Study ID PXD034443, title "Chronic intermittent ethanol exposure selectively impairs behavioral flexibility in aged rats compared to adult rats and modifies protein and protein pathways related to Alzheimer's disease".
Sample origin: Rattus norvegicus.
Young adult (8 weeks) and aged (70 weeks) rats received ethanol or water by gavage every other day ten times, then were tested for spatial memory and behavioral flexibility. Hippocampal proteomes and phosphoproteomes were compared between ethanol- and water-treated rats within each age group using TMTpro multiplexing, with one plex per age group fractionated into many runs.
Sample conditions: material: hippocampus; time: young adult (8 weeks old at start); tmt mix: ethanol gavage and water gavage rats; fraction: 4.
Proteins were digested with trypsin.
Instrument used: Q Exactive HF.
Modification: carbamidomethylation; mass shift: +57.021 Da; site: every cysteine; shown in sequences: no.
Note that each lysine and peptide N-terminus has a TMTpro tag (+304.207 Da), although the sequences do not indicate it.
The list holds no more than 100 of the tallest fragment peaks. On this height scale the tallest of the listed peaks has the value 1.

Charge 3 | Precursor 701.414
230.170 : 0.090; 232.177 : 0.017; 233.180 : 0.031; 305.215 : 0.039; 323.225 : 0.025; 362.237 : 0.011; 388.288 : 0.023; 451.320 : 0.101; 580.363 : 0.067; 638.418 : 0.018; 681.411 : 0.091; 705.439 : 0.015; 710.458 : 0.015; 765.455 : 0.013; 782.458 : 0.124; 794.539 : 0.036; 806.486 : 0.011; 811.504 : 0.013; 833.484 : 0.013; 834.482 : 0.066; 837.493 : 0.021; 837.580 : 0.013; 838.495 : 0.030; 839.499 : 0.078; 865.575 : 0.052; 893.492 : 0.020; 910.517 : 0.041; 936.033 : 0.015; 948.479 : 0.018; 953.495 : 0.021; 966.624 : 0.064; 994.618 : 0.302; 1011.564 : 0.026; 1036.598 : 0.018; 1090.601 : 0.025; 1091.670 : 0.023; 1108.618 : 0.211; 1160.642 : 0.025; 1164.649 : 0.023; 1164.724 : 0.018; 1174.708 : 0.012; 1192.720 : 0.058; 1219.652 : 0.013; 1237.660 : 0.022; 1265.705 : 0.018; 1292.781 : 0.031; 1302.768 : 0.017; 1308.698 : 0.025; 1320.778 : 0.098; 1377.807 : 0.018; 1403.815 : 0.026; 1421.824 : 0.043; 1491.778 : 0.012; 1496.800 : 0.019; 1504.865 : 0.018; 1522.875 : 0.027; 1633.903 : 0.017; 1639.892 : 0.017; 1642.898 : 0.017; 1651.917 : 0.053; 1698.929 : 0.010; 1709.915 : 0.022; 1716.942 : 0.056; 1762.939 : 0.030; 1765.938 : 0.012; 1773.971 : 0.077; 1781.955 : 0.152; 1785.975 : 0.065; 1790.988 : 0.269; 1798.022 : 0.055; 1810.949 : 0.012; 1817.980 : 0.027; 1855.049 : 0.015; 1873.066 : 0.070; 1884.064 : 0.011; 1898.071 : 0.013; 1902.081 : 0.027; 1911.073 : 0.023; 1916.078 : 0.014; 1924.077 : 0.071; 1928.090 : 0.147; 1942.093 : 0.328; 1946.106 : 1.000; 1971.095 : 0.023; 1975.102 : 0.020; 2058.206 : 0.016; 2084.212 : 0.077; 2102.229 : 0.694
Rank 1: GKAEPTQTTEK
Estimated confidence: 99%
Runners-up: none found
PTMs: only the fixed ones
Elemental formula: C73[13C]21H159N17[15N]6O29
Monoisotopic mass: 2101.2201 Da
Matched intensity: 42%
Protein: Laminin subunit alpha-4 (Lama4, F1LTF8)
Taxon: Rattus norvegicus
Observed mass: 2101.220 Da
Residues whose order the peaks leave open: none
Fragment ions: 451.320: y1 | 580.363: y2 | 681.411: y3 | 782.458: y4 | 910.517: y5 | 1011.564: y6 | 1108.618: y7 | 1237.660: y8 | 1308.698: y9 | 362.237: b1 | 794.539: b2 | 865.575: b3 | 994.618: b4 | 1091.670: b5 | 1192.720: b6 | 1320.778: b7 | 1421.824: b8 | 1522.875: b9 | 1651.917: b10 | 893.492: y5-NH3 | 1090.601: y7-H2O | 1219.652: y8-H2O | 1174.708: b6-H2O | 1302.768: b7-H2O | 1403.815: b8-H2O | 1504.865: b9-H2O | 1633.903: b10-H2O | 837.580: a3 | 966.624: a4 | 1164.724: a6 | 1292.781: a7 | 2102.229: p | 305.215: tag ion